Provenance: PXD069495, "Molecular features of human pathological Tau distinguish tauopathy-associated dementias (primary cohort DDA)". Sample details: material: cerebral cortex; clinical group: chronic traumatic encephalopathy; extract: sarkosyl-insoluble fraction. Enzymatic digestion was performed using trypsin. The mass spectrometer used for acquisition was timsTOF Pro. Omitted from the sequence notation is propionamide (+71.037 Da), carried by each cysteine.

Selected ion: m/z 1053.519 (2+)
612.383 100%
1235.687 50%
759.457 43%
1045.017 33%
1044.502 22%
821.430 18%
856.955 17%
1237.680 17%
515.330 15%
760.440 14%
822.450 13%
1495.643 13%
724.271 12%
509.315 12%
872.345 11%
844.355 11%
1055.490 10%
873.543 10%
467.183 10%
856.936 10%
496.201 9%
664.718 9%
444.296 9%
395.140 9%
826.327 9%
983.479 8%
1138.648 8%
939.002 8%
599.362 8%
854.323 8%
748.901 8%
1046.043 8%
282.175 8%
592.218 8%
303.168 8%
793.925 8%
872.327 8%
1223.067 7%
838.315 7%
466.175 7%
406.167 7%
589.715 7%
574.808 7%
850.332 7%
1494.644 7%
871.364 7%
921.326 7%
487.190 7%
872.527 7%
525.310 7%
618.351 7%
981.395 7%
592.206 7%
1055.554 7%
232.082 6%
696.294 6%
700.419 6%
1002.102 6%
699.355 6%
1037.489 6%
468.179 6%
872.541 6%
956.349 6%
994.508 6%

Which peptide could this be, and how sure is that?
  CGYAGSNFPEHIFPALVGR, probability 0.99

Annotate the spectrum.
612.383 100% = y6
1235.687 50% = y11
759.457 43% = y7
1045.017 33% = precursor-NH3²⁺
1044.502 22% = precursor-H2O²⁺
821.430 18% = unassigned
856.955 17% = unassigned
1237.680 17% = unassigned
515.330 15% = y5
760.440 14% = unassigned
822.450 13% = unassigned
1495.643 13% = b13+i
724.271 12% = b7
509.315 12% = unassigned
872.345 11% = unassigned
844.355 11% = unassigned
1055.490 10% = unassigned
873.543 10% = unassigned
467.183 10% = unassigned
856.936 10% = unassigned
496.201 9% = unassigned
664.718 9% = unassigned
444.296 9% = y4
395.140 9% = b3
826.327 9% = unassigned
983.479 8% = unassigned
1138.648 8% = y10
939.002 8% = unassigned
599.362 8% = unassigned
854.323 8% = b8-NH3
748.901 8% = y13²⁺
1046.043 8% = unassigned
282.175 8% = unassigned
592.218 8% = b6-H2O
303.168 8% = unassigned
793.925 8% = unassigned
872.327 8% = unassigned
1223.067 7% = unassigned
838.315 7% = unassigned
466.175 7% = b4
406.167 7% = unassigned
589.715 7% = unassigned
574.808 7% = unassigned
850.332 7% = unassigned
1494.644 7% = b13
871.364 7% = unassigned
921.326 7% = unassigned
487.190 7% = unassigned
872.527 7% = unassigned
525.310 7% = unassigned
618.351 7% = y11²⁺
981.395 7% = unassigned
592.206 7% = unassigned
1055.554 7% = unassigned
232.082 6% = unassigned
696.294 6% = unassigned
700.419 6% = unassigned
1002.102 6% = unassigned
699.355 6% = unassigned
1037.489 6% = unassigned
468.179 6% = unassigned
872.541 6% = y8
956.349 6% = unassigned
994.508 6% = unassigned